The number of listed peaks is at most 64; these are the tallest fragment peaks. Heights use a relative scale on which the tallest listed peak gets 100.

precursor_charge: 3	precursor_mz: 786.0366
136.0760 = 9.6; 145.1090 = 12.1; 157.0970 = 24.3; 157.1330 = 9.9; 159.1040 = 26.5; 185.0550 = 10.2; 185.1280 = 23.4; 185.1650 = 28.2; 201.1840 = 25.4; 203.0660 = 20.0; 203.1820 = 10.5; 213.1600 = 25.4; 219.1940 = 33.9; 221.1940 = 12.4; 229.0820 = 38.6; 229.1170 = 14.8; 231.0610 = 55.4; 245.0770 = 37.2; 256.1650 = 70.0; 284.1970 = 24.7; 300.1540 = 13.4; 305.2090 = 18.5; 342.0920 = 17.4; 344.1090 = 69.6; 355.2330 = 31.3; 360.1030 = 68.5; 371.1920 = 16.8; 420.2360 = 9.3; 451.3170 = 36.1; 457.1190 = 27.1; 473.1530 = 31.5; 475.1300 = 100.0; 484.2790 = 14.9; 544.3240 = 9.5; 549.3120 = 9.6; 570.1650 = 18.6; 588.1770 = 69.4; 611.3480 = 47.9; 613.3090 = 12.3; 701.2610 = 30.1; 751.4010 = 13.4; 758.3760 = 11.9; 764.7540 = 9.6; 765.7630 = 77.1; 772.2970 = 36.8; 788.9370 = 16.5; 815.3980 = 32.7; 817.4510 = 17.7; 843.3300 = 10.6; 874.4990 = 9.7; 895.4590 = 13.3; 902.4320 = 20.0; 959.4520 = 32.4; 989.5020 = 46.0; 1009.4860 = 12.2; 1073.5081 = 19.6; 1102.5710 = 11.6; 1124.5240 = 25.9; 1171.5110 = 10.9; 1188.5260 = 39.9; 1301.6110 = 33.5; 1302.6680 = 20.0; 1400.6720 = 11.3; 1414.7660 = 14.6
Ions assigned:
451.3170: y_1 +K(itraq8)
611.3480: y_2 +C(cam)
758.3760: y_3 +M(ox)
815.3980: y_4 +G
902.4320: y_5 +S
959.4520: y_6 +G
1073.5081: y_7 +N
1188.5260: y_8 +D
1301.6110: y_9 +I
1400.6720: y_10 +V
229.0820: b_2 +(ac)-AD
344.1090: b_3 +D
473.1530: b_4 +E
588.1770: b_5 +D
701.2610: b_6 +I
772.2970: b_7 +A
843.3300: b_8 +A
751.4010: y_4-CH4SO
895.4590: y_6-CH4SO
1124.5240: y_8-CH4SO
1171.5110: y_8-NH3
570.1650: b_5-H2O
256.1650: IAA internal
284.1970: ALV internal
300.1540: DIA internal
342.0920: DDE-H2O internal
355.2330: AALV internal
360.1030: DDE internal
371.1920: DIAA internal
475.1300: DDED internal
Top hit: (ac)-ADDEDIAALVIDNGSGM(ox)C(cam)K(itraq8) [0.99]
Modifications: acetylation on the N-terminus, oxidation on M17, carbamidomethylation on C18 and an iTRAQ 8-plex tag on K19; Error: +0.1 ppm; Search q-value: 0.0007; Protein: Actin (PTTT1_LOCUS22685, A0A8J9X3W5); Location: 2-20; Species: Phaeodactylum tricornutum

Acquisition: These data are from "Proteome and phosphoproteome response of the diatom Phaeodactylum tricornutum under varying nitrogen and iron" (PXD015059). The sample was taken from Phaeodactylum tricornutum. The sample: material: cells. Digestion enzyme: trypsin. Measured on LTQ Orbitrap Velos.